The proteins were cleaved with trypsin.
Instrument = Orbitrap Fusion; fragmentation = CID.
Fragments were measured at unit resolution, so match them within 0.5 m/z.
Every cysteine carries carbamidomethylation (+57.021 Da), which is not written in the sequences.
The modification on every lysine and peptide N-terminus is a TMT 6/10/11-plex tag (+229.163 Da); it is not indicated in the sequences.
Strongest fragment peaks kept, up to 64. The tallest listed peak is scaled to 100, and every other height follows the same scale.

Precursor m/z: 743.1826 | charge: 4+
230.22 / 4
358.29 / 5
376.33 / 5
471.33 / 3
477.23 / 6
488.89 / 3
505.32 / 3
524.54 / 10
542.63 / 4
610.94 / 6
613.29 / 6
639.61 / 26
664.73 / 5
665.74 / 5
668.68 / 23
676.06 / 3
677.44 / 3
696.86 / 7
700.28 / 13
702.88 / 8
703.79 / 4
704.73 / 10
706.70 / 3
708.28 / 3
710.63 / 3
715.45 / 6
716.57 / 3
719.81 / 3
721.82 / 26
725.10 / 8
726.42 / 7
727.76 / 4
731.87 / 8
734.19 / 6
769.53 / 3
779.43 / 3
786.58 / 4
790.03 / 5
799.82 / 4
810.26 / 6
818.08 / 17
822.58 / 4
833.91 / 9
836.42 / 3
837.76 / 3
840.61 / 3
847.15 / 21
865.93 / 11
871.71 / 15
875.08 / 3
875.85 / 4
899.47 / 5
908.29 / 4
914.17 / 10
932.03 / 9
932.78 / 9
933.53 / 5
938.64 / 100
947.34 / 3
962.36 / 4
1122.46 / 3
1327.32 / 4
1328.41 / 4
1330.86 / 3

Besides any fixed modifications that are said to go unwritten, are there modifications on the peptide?
No, none to report.

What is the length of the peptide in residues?
18 residues long.

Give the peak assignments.
376.33: y1
505.32: y2
639.61: y7^2
818.08: y10^2
833.91: y16^3
871.71: y17^3
471.33: b2
613.29: b4
726.42: b5
610.94: b7^2
668.68: b8^2
725.10: b9^2
847.15: b11^2
524.54: y5^2 or b3-18

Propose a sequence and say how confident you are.
QIAAIHKDLEDTEANKEK
Posterior probability: 0.99

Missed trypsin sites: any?
Yes, 2: after K7 and K16.

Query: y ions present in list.
y1, y2, y7, y10, y16 and y17.

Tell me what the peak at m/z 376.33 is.
You are looking at y1 at m/z 376.33, which corresponds to the last residue (K), charge 1+.